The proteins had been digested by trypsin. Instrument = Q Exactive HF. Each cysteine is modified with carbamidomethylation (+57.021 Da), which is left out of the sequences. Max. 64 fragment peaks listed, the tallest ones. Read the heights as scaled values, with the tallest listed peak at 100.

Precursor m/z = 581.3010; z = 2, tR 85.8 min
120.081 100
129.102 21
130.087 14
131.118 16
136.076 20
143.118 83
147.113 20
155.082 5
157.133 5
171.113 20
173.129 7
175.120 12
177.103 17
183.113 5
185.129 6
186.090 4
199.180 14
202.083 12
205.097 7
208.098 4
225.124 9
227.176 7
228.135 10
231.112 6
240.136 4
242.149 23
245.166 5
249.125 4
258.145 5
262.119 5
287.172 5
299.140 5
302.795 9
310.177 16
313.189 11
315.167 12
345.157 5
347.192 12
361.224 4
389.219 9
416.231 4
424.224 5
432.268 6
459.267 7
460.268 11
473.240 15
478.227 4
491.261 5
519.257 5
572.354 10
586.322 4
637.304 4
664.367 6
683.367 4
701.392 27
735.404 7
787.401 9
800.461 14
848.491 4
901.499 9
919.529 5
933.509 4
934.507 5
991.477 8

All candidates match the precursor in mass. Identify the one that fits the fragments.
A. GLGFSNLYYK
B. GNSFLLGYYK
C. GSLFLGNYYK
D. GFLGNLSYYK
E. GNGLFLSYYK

Option A: GLGFSNLYYK. b and y ions that find a matching peak: 7 for A, 4 for B, 4 for C, 5 for D and 4 for E.

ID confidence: very high
Peak annotations:
120.081: Imm-F
129.102: y1-H2O
130.087: y1-NH3
136.076: Imm-Y
143.118: a2
147.113: y1
171.113: b2
177.103: GF-CO internal
202.083: SN internal
205.097: GF internal
228.135: b3
310.177: y2
315.167: SNL internal
473.240: y3
478.227: SNLY internal
586.322: y4
787.401: y6